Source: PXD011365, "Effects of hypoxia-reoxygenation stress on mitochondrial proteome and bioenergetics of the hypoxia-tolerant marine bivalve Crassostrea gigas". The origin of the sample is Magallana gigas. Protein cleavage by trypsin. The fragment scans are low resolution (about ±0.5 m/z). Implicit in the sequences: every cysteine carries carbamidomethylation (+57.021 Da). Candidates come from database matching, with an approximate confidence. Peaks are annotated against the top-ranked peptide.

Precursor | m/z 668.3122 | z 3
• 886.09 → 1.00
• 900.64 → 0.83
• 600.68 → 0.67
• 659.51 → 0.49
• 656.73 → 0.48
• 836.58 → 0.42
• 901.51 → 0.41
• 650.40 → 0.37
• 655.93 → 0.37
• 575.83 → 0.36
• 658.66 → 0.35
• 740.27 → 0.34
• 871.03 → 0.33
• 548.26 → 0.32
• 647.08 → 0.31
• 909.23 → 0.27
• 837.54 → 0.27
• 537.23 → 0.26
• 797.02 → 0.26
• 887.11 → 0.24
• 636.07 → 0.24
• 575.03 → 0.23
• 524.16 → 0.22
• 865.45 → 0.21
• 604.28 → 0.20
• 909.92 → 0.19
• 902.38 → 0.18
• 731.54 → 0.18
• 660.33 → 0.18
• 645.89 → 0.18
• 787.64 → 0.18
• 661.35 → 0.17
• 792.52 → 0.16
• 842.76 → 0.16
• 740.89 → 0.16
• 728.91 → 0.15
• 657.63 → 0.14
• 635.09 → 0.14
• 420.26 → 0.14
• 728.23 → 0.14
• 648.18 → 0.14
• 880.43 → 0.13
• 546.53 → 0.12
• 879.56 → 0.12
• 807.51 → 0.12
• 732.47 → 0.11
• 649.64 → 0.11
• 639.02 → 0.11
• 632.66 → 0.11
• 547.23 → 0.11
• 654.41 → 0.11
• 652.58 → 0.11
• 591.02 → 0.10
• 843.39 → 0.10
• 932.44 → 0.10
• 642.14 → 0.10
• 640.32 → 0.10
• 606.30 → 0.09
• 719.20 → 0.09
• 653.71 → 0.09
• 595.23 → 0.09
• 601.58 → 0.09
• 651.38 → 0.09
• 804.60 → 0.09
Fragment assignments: y4 (420.26), b5 (524.16), y5 (548.26), b11^2+ (600.68), y11^2+ (604.28), y14^2+ (740.27), b15^2+ (792.52), y15^2+ (797.02)
What it could be:
* GQPQIGTNEDCAALQTGSR (prob. 0.90)
Molecular formula: C79H131N27O32S | Calculated mass: 2001.9174 Da | Share of listed intensity explained: 16% | Cleavages seen: 6 of 18 | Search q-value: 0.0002 | Protein: C-type lectin domain-containing protein (A0A8W8P4E8) | Organism: Magallana gigas | Observed mass: 2001.915 Da | Order taken from the database: G1-Q4, G6-N8, E9-C11, A12-L14, T16-R19